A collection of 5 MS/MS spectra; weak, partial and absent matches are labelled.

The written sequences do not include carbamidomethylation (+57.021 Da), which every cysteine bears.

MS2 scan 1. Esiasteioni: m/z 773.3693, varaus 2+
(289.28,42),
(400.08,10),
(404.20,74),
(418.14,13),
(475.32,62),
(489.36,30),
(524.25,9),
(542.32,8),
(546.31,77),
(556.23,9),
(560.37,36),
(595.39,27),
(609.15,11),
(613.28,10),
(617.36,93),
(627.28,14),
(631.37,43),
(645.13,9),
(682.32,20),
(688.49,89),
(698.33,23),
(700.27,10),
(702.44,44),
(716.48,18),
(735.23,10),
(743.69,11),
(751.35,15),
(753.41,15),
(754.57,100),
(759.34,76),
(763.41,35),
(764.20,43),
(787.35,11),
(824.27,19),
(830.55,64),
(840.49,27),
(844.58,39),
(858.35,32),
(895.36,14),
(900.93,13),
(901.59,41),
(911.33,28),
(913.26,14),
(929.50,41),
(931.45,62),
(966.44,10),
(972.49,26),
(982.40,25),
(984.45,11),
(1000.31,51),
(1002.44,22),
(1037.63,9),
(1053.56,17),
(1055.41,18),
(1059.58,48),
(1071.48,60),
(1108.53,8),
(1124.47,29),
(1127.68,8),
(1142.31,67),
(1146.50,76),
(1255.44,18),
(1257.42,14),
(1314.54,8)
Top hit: GLGGDSSAAAAAAAAN[+0.9840]GGR (firm)
Intensity explained: 60%
Bond coverage: 14 of 18
Species: Trichonephila clavipes
Precursor neutral mass: 1544.724 Da
Residues whose order the peaks leave open: G1-G4, G18-R19
Assignments:
ion	m/z
y3	289.28
b5	400.08
y4	404.20
y5	475.32
y6	546.31
b7-H2O	556.23
y7	617.36
b8-H2O	627.28
y15++	631.37
b8	645.13
y8 or y17++	688.49
b9-H2O	698.33
b9	716.48
y9	759.34
parent-H2O++	764.20
b10	787.35
y10	830.55
b11-H2O	840.49
b11	858.35
y11	901.59
b12-H2O	911.33
b12	929.50
y12	972.49
b13-H2O	982.40
b14-H2O	1053.56
y13	1059.58
b14	1071.48
b15-H2O	1124.47
y14	1146.50
b17	1314.54

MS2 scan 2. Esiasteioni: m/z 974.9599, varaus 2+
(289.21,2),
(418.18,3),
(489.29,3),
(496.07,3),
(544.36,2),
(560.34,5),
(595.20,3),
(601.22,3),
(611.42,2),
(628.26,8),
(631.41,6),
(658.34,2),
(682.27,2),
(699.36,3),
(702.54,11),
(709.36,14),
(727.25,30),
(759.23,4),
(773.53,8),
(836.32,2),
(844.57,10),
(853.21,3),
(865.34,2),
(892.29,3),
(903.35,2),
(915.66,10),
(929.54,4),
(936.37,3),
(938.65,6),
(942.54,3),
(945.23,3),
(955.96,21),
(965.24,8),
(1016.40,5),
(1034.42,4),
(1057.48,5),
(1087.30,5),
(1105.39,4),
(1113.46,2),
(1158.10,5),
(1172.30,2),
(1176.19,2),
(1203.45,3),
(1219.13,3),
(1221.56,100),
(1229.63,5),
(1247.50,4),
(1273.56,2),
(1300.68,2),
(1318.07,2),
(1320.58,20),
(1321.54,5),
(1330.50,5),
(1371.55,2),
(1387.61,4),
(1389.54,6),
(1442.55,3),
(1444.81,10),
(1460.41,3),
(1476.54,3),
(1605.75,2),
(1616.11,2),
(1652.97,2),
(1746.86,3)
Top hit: unidentified
Precursor neutral mass: 1947.905 Da

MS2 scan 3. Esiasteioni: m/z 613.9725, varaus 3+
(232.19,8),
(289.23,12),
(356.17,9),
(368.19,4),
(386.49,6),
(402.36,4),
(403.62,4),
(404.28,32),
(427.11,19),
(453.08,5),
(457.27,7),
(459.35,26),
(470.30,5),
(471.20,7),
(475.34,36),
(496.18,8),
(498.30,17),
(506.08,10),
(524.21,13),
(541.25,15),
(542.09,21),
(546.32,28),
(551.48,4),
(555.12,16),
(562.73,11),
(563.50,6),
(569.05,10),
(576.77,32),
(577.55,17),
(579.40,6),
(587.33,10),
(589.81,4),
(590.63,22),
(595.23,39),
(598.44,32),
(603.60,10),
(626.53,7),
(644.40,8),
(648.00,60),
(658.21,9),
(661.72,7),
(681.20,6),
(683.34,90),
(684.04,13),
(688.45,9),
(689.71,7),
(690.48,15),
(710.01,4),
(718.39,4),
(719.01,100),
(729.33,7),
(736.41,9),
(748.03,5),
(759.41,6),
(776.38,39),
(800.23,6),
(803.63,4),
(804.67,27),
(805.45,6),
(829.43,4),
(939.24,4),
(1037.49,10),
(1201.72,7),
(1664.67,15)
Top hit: LGPGGE[+14.0157]SGGAAAAAAAAAADGGR (speculative)
Precursor neutral mass: 1838.896 Da
Assignments:
ion	m/z
y2	232.19
y3	289.23
y4	404.28
y5-H2O	457.27
b12++	470.30
y5	475.34
b13++	506.08
b14++	541.25
y6	546.32
b15++	576.77
b16-H2O++	603.60
b17++	648.00
y17++	658.21
b18++	683.34
y8	688.45
b19-H2O++	710.01
b19++	719.01
y9	759.41
b20++	776.38

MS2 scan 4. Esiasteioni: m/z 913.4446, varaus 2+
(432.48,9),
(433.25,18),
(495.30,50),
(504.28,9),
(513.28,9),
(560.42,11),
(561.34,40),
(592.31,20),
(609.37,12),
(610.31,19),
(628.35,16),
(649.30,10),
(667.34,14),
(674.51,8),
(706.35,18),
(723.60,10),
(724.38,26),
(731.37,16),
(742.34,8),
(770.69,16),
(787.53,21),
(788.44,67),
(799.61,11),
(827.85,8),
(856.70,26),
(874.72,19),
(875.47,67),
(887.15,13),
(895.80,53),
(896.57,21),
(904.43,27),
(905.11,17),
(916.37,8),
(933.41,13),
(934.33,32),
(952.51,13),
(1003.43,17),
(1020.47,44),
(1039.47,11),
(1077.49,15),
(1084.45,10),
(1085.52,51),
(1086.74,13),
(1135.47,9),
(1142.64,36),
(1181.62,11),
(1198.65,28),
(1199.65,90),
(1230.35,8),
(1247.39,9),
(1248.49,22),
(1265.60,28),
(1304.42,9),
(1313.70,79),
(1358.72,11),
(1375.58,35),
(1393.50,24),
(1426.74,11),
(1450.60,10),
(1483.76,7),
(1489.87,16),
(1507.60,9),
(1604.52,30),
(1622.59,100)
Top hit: GGGGGGGLNGGPLSGGLGAGGN[+0.9840]GK (good)
Intensity explained: 53%
Bond coverage: 17 of 23
Species: Trichonephila clavipes
Precursor neutral mass: 1824.875 Da
Residues whose order the peaks leave open: P12-L13, G21-K24
Assignments:
ion	m/z
y5	433.25
y6	504.28
b8	513.28
y7	561.34
b9-H2O	609.37
b9-NH3	610.31
b10-NH3	667.34
y8	674.51
b11-NH3	724.38
y9	731.37
y18++	742.34
y10	788.44
y20++	799.61
y21++	827.85
y22++	856.70
y11	875.47
parent-H2O++	904.43
b13-H2O	933.41
b14-H2O	1020.47
b15-H2O	1077.49
y13	1085.52
b16-NH3	1135.47
y14	1142.64
y15-H2O	1181.62
y15	1199.65
b17	1265.60
y16	1313.70
y17	1426.74
b20	1450.60
y18	1483.76

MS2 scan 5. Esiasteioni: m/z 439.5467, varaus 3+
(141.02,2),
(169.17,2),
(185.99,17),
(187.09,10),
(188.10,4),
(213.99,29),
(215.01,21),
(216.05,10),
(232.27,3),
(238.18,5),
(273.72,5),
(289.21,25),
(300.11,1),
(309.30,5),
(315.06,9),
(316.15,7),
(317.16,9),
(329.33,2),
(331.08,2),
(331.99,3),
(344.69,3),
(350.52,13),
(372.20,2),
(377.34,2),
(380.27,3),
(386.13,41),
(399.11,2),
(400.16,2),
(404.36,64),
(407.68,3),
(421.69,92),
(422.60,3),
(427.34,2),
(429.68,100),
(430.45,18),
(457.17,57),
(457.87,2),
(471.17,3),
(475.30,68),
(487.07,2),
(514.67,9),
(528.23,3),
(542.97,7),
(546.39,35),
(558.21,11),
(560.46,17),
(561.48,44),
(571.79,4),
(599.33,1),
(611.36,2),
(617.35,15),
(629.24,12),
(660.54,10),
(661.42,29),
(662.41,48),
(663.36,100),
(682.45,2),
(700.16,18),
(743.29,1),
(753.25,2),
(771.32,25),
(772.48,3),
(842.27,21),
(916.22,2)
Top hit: unassigned
Precursor neutral mass: 1315.618 Da

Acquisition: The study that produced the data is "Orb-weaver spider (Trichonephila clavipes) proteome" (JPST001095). Sample from Trichonephila clavipes. Protease: trypsin. The instrument in this experiment was LTQ Orbitrap. Low-resolution MS/MS; allow 0.5 m/z on fragment masses.